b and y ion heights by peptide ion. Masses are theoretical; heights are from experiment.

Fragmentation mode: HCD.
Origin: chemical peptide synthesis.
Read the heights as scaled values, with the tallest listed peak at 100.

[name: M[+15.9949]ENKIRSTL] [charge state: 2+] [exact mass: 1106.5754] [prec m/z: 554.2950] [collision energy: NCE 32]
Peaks
132.10/11 [y1] 233.15/9 [y2] 277.09/26 [b2] 320.18/3 [y3] 359.23/4 [y6++] 391.13/12 [b3] 394.71/9 [b6++] 416.26/40 [y7++]
438.22/6 [b7++] 476.28/72 [y4] 480.78/11 [y8++] 488.75/17 [b8++] 519.22/6 [b4] 589.37/97 [y5] 632.31/6 [b5] 717.46/56 [y6]
788.41/2 [b6] 831.50/100 [y7] 875.44/2 [b7] 960.55/22 [y8] 976.49/2 [b8]

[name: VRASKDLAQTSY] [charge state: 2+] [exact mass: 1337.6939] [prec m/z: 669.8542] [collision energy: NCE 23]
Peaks
182.08/9 [y1] 256.18/7 [b2] 269.11/15 [y2] 327.21/2 [b3] 370.16/27 [y3] 414.25/6 [b4] 421.25/2 [b8++] 485.28/36 [b9++]
498.22/15 [y4] 535.80/80 [b10++] 542.34/10 [b5] 569.26/8 [y5] 579.32/100 [b11++] 657.37/23 [b6] 682.34/9 [y6] 770.45/15 [b7]
797.37/1 [y7] 841.49/23 [b8] 969.55/25 [b9] 1070.60/4 [b10] 1083.53/3 [y10]

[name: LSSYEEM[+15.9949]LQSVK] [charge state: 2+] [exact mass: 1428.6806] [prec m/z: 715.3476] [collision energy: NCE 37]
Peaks
147.11/70 [y1] 201.12/59 [b2] 246.18/25 [y2] 288.16/9 [b3] 333.21/100 [y3] 461.27/64 [y4] 571.77/4 [y9++] 574.36/57 [y5]
721.39/32 [y6] 850.43/57 [y7] 856.34/5 [b7] 979.48/57 [y8] 1142.54/14 [y9] 1229.57/12 [y10] 1316.60/11 [y11]

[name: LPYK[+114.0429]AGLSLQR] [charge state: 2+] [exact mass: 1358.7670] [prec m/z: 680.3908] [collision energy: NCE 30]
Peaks
175.12/5 [y1] 211.14/9 [b2] 303.18/3 [y2] 374.21/3 [b3] 416.26/3 [y3] 493.79/6 [y8++] 503.29/9 [y4] 575.32/15 [y9++]
616.35/11 [b4] 623.85/100 [y10++] 673.40/27 [y6] 687.38/7 [b5] 744.44/44 [y7] 857.49/3 [b7] 944.52/1 [b8] 986.57/20 [y8]
1057.60/1 [b9] 1149.64/18 [y9] 1185.66/1 [b10] 1246.69/3 [y10]

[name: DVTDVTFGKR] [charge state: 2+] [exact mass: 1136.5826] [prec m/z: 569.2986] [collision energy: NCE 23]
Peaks
215.10/40 [b2] 431.18/20 [b4] 462.25/100 [y8++] 608.35/40 [y5] 707.42/20 [y6] 822.45/20 [y7] 923.49/60 [y8]

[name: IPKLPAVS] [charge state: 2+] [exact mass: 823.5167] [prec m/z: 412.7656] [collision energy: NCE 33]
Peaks
106.05/57 [y1] 205.12/25 [y2] 211.14/14 [b2] 275.19/10 [b5++] 310.71/6 [b6++] 339.24/54 [b3] 356.22/14 [y7++] 373.21/62 [y4]
452.32/29 [b4] 486.29/16 [y5] 549.38/4 [b5] 614.39/6 [y6] 620.41/100 [b6] 711.44/39 [y7] 719.48/15 [b7]

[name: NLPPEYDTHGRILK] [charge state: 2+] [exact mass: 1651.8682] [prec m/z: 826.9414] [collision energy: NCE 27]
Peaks
228.13/3 [b2] 325.19/3 [b3] 664.85/3 [y11++] 713.38/100 [y12++] 753.89/2 [b13++] 769.92/2 [y13++] 824.51/2 [y7] 1328.70/5 [y11]
1425.75/7 [y12]

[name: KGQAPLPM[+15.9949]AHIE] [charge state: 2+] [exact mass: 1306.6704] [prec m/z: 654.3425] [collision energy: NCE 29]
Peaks
148.06/7 [y1] 186.12/6 [b2] 261.14/15 [y2] 314.18/12 [b3] 346.71/2 [b7++] 357.17/1 [y6++] 385.22/39 [b4] 398.20/21 [y3]
420.23/4 [b8++] 455.74/2 [b9++] 462.24/4 [y8++] 469.24/8 [y4] 482.27/2 [b5] 497.75/1 [y9++] 524.27/100 [b10++] 580.82/46 [b11++]
595.36/28 [b6] 616.28/2 [y5] 692.41/1 [b7] 713.33/38 [y6] 826.41/3 [y7] 839.44/5 [b8] 910.48/17 [b9] 923.47/40 [y8]
994.50/10 [y9] 1047.54/6 [b10] 1179.58/10 [y11]

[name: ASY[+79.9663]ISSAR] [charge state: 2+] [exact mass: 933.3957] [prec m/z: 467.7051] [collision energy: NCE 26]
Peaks
159.08/27 [b2] 175.12/14 [y1] 246.16/7 [y2] 333.19/23 [y3] 402.11/41 [b3] 420.22/92 [y4] 432.19/100 [y7++] 515.19/9 [b4]
533.30/72 [y5] 776.33/82 [y6] 863.37/16 [y7]

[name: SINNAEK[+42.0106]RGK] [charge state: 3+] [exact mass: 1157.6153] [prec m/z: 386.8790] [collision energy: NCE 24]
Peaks
147.11/11 [y1] 201.12/15 [b2] 365.71/3 [y6++] 422.74/13 [y7++] 479.76/100 [y8++] 530.34/2 [y4] 536.30/8 [y9++] 659.38/19 [y5]
730.42/10 [y6]